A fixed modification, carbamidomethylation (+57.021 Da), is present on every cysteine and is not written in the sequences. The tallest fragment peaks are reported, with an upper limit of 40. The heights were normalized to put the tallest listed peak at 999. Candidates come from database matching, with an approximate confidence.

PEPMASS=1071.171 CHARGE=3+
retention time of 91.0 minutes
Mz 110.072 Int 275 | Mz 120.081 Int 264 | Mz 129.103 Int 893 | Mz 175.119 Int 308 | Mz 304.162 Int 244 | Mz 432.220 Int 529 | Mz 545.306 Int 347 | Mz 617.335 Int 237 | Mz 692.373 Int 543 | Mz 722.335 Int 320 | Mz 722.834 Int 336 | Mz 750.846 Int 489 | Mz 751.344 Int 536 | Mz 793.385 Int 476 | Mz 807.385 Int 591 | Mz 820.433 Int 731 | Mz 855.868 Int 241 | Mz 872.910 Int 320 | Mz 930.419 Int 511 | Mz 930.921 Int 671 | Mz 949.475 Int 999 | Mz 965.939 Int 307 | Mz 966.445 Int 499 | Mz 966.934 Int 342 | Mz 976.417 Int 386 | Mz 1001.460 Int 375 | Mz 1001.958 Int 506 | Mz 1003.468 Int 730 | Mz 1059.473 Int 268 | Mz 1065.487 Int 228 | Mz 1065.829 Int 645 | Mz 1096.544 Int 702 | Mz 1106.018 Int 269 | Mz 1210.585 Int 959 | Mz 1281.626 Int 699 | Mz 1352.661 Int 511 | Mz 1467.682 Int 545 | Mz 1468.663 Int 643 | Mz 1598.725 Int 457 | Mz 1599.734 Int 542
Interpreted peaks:
175.12	y1 +R
304.16	y2 +E
432.22	y3 +Q
545.31	y4 +L
692.37	y5 +F
820.43	y6 +Q
949.48	y7 +E
1096.54	y8 +F
1210.59	y9 +N
1281.63	y10 +A
1352.66	y11 +A
1467.68	y12 +D
1598.73	y13 +M
1468.66	y25++
1003.47	b8
722.34	b12++
750.85	b13++ +G
807.39	b14++ +I
872.91	b15++ +M
930.42	b16++ +D
965.94	b17++ +A
1001.46	b18++ +A
1065.49	precursor-NH3+++
110.07	Imm-H
120.08	Imm-F
722.83	b12++ M+1
751.34	b13++ M+1
930.92	b16++ M+1
966.45	b17++ M+1
1001.96	b18++ M+1
1065.83	precursor-NH3+++ M+1
1599.73	y13 M+1
Possible sequences:
1. KFTLDCTHPVEDGIMDAANFEQFLQER: high, 99%
Mods: only the fixed ones; Calculated mass: 3210.4750 Da; Explained intensity: 84%; Bond coverage: 17 of 26; From protein: Large ribosomal subunit protein eL22 (RPL22, P35268); Precursor neutral mass: 3210.491 Da

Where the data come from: Sample organism: Homo sapiens. The sample: extract: whole proteome; method: triplex SILAC (light/medium/heavy), basic reversed-phase fractionation, Q Exactive; silac mix: light DMSO, medium lenalidomide 1 uM, heavy lenalidomide 10 uM; fraction: 11. The technique used to fragment the peptides was HCD.